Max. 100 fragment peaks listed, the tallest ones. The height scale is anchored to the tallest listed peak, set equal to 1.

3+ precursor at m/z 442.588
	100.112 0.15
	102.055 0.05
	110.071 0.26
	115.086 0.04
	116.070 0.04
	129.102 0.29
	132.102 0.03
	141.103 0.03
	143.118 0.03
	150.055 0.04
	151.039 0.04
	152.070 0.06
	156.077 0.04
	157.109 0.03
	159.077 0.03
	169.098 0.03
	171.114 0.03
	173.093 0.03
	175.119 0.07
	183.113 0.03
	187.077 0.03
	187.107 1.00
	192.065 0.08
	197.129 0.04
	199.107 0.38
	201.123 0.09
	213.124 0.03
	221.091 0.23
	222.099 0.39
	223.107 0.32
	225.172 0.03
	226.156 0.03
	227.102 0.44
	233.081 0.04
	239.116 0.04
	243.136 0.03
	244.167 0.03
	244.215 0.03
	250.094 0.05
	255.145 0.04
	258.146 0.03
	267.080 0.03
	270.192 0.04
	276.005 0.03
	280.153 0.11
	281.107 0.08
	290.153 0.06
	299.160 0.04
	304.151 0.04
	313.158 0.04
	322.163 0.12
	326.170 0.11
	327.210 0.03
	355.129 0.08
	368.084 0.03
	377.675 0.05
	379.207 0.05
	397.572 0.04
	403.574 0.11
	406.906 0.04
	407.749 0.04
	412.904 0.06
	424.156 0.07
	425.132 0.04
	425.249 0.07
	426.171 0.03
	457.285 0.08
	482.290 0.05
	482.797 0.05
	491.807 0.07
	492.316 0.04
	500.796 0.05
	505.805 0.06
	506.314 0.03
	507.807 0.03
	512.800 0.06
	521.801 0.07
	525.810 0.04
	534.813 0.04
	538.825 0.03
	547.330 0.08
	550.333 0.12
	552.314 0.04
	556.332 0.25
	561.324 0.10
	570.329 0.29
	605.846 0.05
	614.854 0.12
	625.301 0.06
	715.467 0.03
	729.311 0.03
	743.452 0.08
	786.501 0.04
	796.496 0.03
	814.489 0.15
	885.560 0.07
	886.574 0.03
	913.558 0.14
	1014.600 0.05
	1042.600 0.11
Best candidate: PEVATKRKASAPA, 90%
Formula: C57H100N18O18
Calculated mass: 1324.7463 Da
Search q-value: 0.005
From protein: Histone H1-II-like (LOC103513761, A0A1S3D8U5)
Location: 2-14
Precursor neutral mass: 1324.742 Da
Order not shown by the fragments: A4-S10, P12-A13
Fragment annotation: 187.107 -> y2+ | 258.146 -> y3+ | 500.796 -> y10++ | 550.333 -> y11++ | 614.854 -> y12++ | 227.102 -> b2+ | 326.170 -> b3+ | 534.813 -> b10++ | 570.329 -> b11++ | 169.098 -> y2-H2O+ | 605.846 -> y12-H2O++ | 482.290 -> b9-H2O++ | 525.810 -> b10-H2O++ | 561.324 -> b11-H2O++ | 199.107 -> a2+ | 457.285 -> internal-ATKR | 102.055 -> imm. E

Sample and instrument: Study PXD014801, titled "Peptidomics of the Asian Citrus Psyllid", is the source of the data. Organism: Diaphorina citri. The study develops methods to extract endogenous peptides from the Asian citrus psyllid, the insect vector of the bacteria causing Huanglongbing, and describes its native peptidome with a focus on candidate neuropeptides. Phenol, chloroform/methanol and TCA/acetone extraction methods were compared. The analysis was done without digesting the sample with a protease. Spectra from Orbitrap Fusion Lumos.